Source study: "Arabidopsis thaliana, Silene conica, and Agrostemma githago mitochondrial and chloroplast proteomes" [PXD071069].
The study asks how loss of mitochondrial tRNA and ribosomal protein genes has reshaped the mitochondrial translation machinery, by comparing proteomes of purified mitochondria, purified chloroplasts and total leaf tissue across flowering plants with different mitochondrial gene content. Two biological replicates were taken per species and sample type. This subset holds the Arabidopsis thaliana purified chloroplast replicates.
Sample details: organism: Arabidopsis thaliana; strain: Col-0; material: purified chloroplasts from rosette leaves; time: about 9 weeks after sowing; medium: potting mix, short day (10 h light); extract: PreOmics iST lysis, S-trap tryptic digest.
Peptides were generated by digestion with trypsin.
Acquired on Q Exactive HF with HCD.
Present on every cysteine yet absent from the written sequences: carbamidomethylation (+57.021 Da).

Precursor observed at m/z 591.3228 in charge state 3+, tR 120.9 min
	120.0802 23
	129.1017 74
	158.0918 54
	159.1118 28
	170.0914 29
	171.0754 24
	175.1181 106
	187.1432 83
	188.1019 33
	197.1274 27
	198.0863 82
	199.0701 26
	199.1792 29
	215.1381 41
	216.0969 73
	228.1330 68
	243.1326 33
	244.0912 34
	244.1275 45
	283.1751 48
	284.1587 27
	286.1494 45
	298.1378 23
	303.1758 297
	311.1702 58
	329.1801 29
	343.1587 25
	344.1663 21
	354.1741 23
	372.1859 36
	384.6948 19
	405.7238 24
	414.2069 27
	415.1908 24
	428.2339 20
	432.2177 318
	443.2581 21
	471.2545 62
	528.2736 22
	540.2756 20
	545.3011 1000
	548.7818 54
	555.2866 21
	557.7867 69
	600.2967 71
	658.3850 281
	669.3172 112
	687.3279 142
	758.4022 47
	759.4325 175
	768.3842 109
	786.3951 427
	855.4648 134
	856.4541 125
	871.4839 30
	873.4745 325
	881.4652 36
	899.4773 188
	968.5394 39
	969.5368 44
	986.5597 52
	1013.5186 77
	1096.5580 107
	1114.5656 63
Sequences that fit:
1. KDQVESVINTIIEGAR (confidence 99%)
PTMs: none
Molecular formula: C75H130N22O27
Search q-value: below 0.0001
From protein: Nitrogen regulatory protein P-II homolog (GLB1, Q9ZST4)
Measured neutral mass: 1770.947 Da
Labelled peaks: 175.1181 (y(1)); 303.1758 (y(3)); 432.2177 (y(4)); 545.3011 (y(5)); 658.3850 (y(6)); 759.4325 (y(7)); 873.4745 (y(8)); 986.5597 (y(9)); 244.1275 (b(2)); 372.1859 (b(3)); 471.2545 (b(4)); 600.2967 (b(5)); 687.3279 (b(6)); 344.1663 (b(6)++); 786.3951 (b(7)); 899.4773 (b(8)); 1013.5186 (b(9)); 1114.5656 (b(10)); 557.7867 (b(10)++); 158.0918 (y(1)-NH3); 286.1494 (y(3)-NH3); 414.2069 (y(4)-H2O); 415.1908 (y(4)-NH3); 528.2736 (y(5)-NH3); 855.4648 (y(8)-H2O); 856.4541 (y(8)-NH3); 428.2339 (y(8)-H2O++); 968.5394 (y(9)-H2O); 969.5368 (y(9)-NH3); 354.1741 (b(3)-H2O); 669.3172 (b(6)-H2O); 768.3842 (b(7)-H2O); 384.6948 (b(7)-H2O++); 881.4652 (b(8)-H2O); 1096.5580 (b(10)-H2O); 548.7818 (b(10)-H2O++); 443.2581 (a(4)); 758.4022 (a(7)); 871.4839 (a(8)); 187.1432 (int(TI-CO)); 188.1019 (int(NT-CO)); 197.1274 (int(TI-H2O)); 198.0863 (int(NT-H2O)); 215.1381 (int(TI)); 216.0969 (int(NT)); 228.1330 (int(QV)); 243.1326 (int(IE)); 244.0912 (int(DQ)); 311.1702 (int(INT-H2O)); 329.1801 (int(INT)); 343.1587 (int(DQV))